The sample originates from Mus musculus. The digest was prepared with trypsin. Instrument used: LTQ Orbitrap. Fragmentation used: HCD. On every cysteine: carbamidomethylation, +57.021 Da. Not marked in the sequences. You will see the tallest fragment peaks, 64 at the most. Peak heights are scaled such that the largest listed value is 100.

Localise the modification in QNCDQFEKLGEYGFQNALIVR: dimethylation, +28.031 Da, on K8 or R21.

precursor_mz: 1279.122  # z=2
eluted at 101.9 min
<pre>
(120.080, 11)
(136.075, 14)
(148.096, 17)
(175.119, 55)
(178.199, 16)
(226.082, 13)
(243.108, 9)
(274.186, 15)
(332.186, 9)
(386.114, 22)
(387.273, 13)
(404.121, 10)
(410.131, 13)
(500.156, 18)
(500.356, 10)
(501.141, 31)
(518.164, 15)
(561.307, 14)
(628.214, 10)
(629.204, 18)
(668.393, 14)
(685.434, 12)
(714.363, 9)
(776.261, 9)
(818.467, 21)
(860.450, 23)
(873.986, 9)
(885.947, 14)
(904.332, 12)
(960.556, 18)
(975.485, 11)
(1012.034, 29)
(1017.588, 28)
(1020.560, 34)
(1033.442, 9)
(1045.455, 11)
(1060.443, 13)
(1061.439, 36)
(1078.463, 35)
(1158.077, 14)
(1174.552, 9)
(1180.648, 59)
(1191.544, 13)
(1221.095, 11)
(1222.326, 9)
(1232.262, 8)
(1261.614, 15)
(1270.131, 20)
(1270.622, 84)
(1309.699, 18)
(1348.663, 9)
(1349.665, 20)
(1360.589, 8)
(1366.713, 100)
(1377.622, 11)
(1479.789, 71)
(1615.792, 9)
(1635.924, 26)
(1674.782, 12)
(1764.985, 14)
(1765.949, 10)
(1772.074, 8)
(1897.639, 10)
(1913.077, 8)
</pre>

QNCDQFEK[+28.0313]LGEYGFQNALIVR, modified at K8. Ion evidence (y10 at 1180.648, y12 at 1366.713 and y13 at 1479.789) fits K8, not R21.

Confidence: 0.90
Assigned peaks: 120.08 is Imm-F, 136.08 is Imm-Y, 175.12 is y1, 226.08 is b2-NH3, 243.11 is b2, 274.19 is y2, 386.11 is b3-NH3, 387.27 is y3, 404.12 is int(CDQ), 500.16 is b4-H2O, 500.36 is y4, 501.14 is b4-NH3, 518.16 is b4, 561.31 is int(QFEK[+28.0313]), 628.21 is b5-H2O, 629.20 is b5-NH3, 685.43 is y6, 776.26 is b6-NH3, 818.47 is y14++, 873.99 is y15-H2O++, 904.33 is b7-H2O, 960.56 is y8, 1012.03 is y17-NH3++, 1017.59 is y9, 1020.56 is y17++, 1060.44 is b8-H2O, 1061.44 is b8-NH3, 1078.46 is b8, 1158.08 is y19++, 1180.65 is y10, 1191.54 is b9, 1270.13 is parent-H2O++, 1270.62 is parent-NH3++, 1309.70 is y11, 1349.67 is y12-NH3, 1360.59 is b11-NH3, 1366.71 is y12, 1377.62 is b11, 1479.79 is y13, 1635.92 is y14, 1764.99 is y15